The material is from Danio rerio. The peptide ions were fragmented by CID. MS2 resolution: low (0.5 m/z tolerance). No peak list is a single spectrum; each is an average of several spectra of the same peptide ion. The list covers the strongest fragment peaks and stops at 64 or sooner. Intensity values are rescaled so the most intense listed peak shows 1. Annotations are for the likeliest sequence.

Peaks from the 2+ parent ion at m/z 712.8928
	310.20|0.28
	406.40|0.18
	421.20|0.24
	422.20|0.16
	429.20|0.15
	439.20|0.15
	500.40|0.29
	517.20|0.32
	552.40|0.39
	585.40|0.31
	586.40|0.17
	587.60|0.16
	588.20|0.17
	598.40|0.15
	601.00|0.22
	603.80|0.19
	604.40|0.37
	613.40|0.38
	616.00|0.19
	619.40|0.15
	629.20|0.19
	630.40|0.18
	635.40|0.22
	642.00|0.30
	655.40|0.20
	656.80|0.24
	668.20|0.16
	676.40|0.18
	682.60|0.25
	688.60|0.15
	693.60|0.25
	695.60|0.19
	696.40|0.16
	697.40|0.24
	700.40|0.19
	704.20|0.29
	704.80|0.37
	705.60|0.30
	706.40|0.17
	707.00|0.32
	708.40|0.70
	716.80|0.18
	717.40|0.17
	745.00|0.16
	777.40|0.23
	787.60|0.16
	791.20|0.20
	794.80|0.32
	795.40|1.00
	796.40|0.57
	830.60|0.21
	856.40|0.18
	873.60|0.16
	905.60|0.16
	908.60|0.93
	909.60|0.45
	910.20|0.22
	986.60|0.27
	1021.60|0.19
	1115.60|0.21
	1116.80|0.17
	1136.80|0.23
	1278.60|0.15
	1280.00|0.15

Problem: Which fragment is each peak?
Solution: 310.20 y2 | 439.20 y3 | 552.40 y4 | 708.40 y6 | 795.40 y7 | 908.60 y8 | 1021.60 y9 | 517.20 b5 | 717.40 b7 | 873.60 b9 | 986.60 b10 | 1115.60 b11 | 1278.60 b12 | 421.20 y3-H2O | 777.40 y7-H2O | 613.40 b6-NH3 | 700.40 b7-NH3 | 856.40 b9-NH3 | 704.20 precursor-H2O++ | 796.40 y7 iso1 | 909.60 y8 iso1

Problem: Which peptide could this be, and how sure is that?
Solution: FAANLISGVLEYK [very strong, 99%]

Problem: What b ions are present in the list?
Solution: b5, b7, b9, b10, b11 and b12.

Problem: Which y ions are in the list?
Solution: y2, y3, y4, y6, y7, y8 and y9.

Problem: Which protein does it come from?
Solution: Choline O-acetyltransferase (chat, B2ZGJ1), residues 121 to 133.

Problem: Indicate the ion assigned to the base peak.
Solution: The ion observed at m/z 795.40 is y7. It represents the last 7 residues (SGVLEYK), charge 1+.